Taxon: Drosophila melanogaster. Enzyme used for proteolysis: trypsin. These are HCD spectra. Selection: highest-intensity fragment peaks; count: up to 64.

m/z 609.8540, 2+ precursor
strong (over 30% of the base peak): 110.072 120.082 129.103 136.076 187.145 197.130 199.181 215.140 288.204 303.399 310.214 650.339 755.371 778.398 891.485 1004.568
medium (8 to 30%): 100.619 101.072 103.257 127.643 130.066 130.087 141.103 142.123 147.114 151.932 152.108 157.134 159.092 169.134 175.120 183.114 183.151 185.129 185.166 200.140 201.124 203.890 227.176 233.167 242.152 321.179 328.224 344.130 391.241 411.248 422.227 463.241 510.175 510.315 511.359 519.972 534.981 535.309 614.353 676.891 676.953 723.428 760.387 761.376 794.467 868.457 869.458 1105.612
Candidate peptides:
1) LTLLQDLTSSK (0.99)
Monoisotopic mass: 1217.6867 Da | Precursor mass error: +5.5 ppm | Intensity explained: 51% | Backbone bonds with an ion: 9 of 10 | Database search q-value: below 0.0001 | Stretches of unproven order: none
Marked peaks:
147.114  y1
321.179  y3
422.227  y4
535.309  y5
650.339  y6
778.398  y7
891.485  y8
1004.568  y9
1105.612  y10
215.140  b2
328.224  b3
129.103  y1-H2O
130.087  y1-NH3
760.387  y7-H2O
761.376  y7-NH3
197.130  b2-H2O
310.214  b3-H2O
187.145  a2
199.181  internal LL-CO
227.176  internal LL
242.152  internal LQ
101.072  immonium Q